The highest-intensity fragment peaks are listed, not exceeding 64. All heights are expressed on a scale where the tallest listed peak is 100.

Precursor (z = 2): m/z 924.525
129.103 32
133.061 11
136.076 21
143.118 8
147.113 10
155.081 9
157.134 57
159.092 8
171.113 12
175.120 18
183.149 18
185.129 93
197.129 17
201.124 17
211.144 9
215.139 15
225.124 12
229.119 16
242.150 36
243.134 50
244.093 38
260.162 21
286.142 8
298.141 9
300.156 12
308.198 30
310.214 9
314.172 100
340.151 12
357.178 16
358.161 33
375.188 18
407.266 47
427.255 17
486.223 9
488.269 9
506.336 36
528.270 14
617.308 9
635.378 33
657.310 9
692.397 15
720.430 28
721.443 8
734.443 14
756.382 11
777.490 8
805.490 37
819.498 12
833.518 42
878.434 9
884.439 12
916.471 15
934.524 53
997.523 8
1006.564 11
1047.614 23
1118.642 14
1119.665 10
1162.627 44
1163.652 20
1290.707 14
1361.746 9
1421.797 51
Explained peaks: b3 at 314.17, b2 at 185.13, a2 at 157.13, y13 at 1421.80, y2-NH3 at 243.13, PPLV internal at 407.27, b8 at 833.52, y2-H2O at 242.15, PPLVV internal at 506.34, y3-NH3 at 358.16, PPLVVE internal at 635.38, LPP internal at 308.20, y2 at 260.16, y3 at 375.19, b4 at 427.26, y3-H2O at 357.18, y8 at 916.47, b11 at 1118.64, b7 at 734.44, EGI internal at 300.16, y5 at 617.31, y4 at 488.27, ELDQ internal at 486.22, PLV internal at 310.21, y9-H2O at 997.52, VEG internal at 286.14
Peptide: ALELPPLVVEGIELDQL - 0.99
PTMs: none | Elemental formula: C85H142N18O27 | Calculated mass: 1847.0292 Da | Share of listed intensity explained: 55% | Bonds covered: 11 of 16 | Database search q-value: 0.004 | Protein match: General transcription factor 3C polypeptide 3 (GTF3C3, Q9Y5Q9) | Residues: 837-853

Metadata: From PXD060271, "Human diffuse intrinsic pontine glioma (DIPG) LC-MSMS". Sample: Homo sapiens. Proteins were cut into peptides with trypsin. MS instrument: Q Exactive HF | fragmentation: HCD.